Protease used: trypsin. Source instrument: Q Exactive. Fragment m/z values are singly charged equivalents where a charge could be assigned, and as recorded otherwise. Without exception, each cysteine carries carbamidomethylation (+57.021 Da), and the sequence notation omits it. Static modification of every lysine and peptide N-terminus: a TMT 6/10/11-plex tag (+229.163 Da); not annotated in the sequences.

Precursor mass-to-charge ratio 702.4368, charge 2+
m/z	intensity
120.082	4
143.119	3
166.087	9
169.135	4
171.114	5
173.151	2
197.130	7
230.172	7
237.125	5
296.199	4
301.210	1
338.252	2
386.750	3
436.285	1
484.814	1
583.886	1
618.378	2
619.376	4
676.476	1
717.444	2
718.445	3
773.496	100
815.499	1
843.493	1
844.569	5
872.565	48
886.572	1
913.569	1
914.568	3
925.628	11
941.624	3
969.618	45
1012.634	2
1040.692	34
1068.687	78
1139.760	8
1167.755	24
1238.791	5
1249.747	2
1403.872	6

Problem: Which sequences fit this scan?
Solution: AKDVPVVAF 99%

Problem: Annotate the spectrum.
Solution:
166.087  y1
237.125  y2
301.210  b1
773.496  b3
872.565  b4
969.618  b5
1068.687  b6
1167.755  b7
1238.791  b8
844.569  a4
941.624  a5
1040.692  a6
1139.760  a7
1403.872  prec
143.119  internal VA-CO
169.135  internal VP-CO
171.114  internal VA
197.130  internal VP
296.199  internal VPV
120.082  immonium F
230.172  cleaved tag

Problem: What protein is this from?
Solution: Putative branched-chain amino acid transport protein (ABC superfamily, peri_bind) (CNECB9_4980021, A0A1K0IN95), residues 254 to 262; the same sequence is also encoded elsewhere (other genes: 2).